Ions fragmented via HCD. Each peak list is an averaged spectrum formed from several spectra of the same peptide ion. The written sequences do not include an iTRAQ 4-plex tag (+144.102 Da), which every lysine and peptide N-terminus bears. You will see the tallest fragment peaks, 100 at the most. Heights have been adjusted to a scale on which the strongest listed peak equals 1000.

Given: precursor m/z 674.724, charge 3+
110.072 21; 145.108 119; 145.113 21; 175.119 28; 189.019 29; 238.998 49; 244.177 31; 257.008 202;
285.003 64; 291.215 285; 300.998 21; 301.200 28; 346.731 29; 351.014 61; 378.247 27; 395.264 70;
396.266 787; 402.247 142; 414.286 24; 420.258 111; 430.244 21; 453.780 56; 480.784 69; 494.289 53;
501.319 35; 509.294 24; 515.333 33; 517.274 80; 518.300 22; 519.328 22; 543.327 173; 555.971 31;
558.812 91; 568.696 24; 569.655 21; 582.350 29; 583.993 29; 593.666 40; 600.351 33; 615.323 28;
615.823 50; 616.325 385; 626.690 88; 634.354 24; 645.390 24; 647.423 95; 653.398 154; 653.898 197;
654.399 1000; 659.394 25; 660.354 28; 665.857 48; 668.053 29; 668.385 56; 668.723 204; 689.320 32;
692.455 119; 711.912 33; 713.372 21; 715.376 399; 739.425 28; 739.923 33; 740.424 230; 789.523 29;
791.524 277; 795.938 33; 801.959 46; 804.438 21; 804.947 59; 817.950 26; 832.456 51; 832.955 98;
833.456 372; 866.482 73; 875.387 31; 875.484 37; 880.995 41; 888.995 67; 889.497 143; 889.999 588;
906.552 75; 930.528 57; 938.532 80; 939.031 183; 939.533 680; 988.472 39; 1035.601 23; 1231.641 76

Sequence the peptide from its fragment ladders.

Precursor m/z 674.724, charge 3+, neutral mass 2021.150 Da.

y ions, from the C-terminus, starting at water plus a proton (19.018):
y1 291.215: +272.197 = K(+144.10)
y2 420.258: +129.043 = E
y3 692.455: +272.197 = K(+144.10)
y4 791.524: +99.069 = V
y5 906.552: +115.028 = D
y6 1035.601: +129.049 = E
From the last y ion to the intact peptide (MH+): 986.56 = an open gap

Series: b; read from: N-terminus; start: a proton (1.007):
b1 244.177: +243.170 = V with the terminal +144.10
b3 414.286: +170.109 = possibly A + V, or G + L/I (order not shown)
b4 543.327: +129.041 = E
b5 600.351: +57.024 = G
b6 715.376: +115.025 = D
b? 1231.641: +516.265 = an open gap

Between the cleavages of b 715.376 and y 1035.601, by the precursor mass: 272.19 = K(+144.10)

That gives V[170.109]EGDKEDVKEK; these steps do not settle the rest.

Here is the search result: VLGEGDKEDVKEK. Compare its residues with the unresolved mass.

LG accounts for the 170.109 gap (calc. 170.106).
Peptide mass: 2021.149 Da (calculated).

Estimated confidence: 99%
Marked peaks: 145.108 [tag ion]; 244.177 [b1]; 291.215 [y1]; 346.731 [y3^2]; 396.266 [y4^2]; 402.247 [y2-H2O]; 414.286 [b3]; 420.258 [y2]; 453.780 [y5^2]; 494.289 [b7^2]; 501.319 [internal VKE]; 509.294 [y6-H2O^2]; 515.333 [a4]; 517.274 [internal DKE]; 518.300 [y6^2]; 543.327 [b4]; 555.971 [y11^3]; 558.812 [b8^2]; 593.666 [y12^3]; 600.351 [b5]; 616.325 [b9^2]; 645.390 [y7-H2O^2]; 654.399 [y7^2]; 665.857 [b10^2]; 668.723 [precursor-H2O^3]; 692.455 [y3]; 711.912 [y8^2]; 715.376 [b6]; 740.424 [y9^2]; 791.524 [y4]; 795.938 [y10-H2O^2]; 801.959 [b11^2]; 804.947 [y10^2]; 833.456 [y11^2]; 866.482 [b12^2]; 880.995 [y12-H2O^2]; 889.999 [y12^2]; 906.552 [y5]; 1035.601 [y6]; 1231.641 [b9]